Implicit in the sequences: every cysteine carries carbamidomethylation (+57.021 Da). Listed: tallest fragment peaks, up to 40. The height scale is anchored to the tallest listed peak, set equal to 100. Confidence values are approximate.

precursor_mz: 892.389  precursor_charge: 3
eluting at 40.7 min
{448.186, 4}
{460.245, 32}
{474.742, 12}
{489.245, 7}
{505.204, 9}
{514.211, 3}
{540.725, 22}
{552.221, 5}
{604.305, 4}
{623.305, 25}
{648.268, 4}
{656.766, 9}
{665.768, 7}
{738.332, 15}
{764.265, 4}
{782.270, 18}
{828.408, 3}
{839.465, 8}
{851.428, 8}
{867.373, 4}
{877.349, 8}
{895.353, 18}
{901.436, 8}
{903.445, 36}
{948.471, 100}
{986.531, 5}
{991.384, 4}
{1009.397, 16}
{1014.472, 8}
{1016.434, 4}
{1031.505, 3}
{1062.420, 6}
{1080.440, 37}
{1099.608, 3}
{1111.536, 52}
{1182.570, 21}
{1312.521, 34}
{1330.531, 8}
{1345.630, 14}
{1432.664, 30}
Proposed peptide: M(ox)GTM(ox)VDDINAYSYAYPLDYPSEK
Confidence: firm
Formula: C118H171N25O42S2
Bond coverage: 14 of 22
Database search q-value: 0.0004
Residues the ladder does not order: M1-V5, P20-K23
Peak assignments:
460.245,y4
623.305,y5
738.332,y6
851.428,y7
948.471,y8
474.742,y8 2+
1111.536,y9
1182.570,y10
1345.630,y11
1432.664,y12
552.221,b5
782.270,b7
895.353,b8
1009.397,b9
1080.440,b10
1330.531,b12
764.265,b7-H2O
877.349,b8-H2O
991.384,b9-H2O
1016.434,b10-CH4SO
1062.420,b10-H2O
1312.521,b12-H2O

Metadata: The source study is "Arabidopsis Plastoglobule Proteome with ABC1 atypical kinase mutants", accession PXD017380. Organism of origin: Arabidopsis thaliana. Conditions of this sample: strain: Col-0; time: 2.5 weeks growth; medium: soil, 16 hour photoperiod. Proteolytic enzyme: trypsin. Recorded on Q Exactive.